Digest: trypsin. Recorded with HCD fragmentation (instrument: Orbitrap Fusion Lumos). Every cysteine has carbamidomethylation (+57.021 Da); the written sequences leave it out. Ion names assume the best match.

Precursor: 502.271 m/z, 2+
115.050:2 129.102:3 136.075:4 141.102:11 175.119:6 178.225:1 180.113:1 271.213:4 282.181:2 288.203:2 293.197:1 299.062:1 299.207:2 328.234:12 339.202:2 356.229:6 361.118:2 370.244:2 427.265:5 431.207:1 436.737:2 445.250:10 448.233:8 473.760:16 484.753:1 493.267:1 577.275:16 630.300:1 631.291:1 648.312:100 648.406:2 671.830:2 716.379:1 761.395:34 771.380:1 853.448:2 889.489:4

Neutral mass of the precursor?
1002.527 Da; that is (m/z − 1.00728) times 2.

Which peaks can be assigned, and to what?
y1 at 175.119 | y2 at 288.203 | a2 at 328.234 | b2-NH3 at 339.202 | b2 at 356.229 | internal AEC at 361.118 | b3 at 427.265 | y3-NH3 at 431.207 | y3 at 448.233 | precursor-H2O 2+ at 493.267 | y4 at 577.275 | y5-H2O at 630.300 | y5-NH3 at 631.291 | y5 at 648.312 | y6 at 761.395

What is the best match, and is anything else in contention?
K[GG]LAECIR
Posterior probability: 99%